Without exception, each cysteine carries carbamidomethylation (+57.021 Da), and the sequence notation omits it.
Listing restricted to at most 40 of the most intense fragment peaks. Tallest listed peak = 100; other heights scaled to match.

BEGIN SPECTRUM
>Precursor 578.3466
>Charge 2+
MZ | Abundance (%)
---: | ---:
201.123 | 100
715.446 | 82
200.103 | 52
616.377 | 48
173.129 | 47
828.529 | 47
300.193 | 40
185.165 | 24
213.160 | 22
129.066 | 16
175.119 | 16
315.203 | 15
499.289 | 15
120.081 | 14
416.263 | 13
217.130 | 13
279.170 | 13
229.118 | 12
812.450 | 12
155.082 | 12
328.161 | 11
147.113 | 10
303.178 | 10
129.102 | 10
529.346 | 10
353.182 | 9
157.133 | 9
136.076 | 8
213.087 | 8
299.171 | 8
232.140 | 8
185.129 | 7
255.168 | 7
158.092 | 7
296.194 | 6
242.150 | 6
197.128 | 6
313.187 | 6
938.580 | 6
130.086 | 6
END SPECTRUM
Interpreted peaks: 175.12 (y1); 232.14 (y2); 303.18 (y3); 416.26 (y4); 529.35 (y5); 616.38 (y6); 715.45 (y7); 828.53 (y8); 129.07 (b2); 200.10 (b3); 328.16 (b4); 158.09 (y1-NH3); 938.58 (y9-H2O); 157.13 (internal-LA-CO); 173.13 (internal-SL-CO); 185.13 (internal-LA); 185.17 (internal-IV-CO); 201.12 (internal-SL); 213.16 (internal-IV); 242.15 (internal-QI); 300.19 (internal-IVS); 313.19 (internal-AQI)
Putative peptide: GAAQIVSLLAGR
Est. probability: 0.99
Mods: none
Elemental formula: C50H90N16O15
Calculated monoisotopic mass: 1154.6772 Da
Mass error: +1.3 ppm
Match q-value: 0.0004
Precursor neutral mass: 1154.679 Da

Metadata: Species listed for the study: Spodoptera frugiperda and Trichoplusia ni. The sample: strain: Sf21; material: cells; extract: tryptic peptides, high pH reversed-phase prefractionated; method: MaxQuant Andromeda peak list, HCD FTMS. The protease here was trypsin. Fragments with a clear isotope pattern were recalculated as singly charged ions.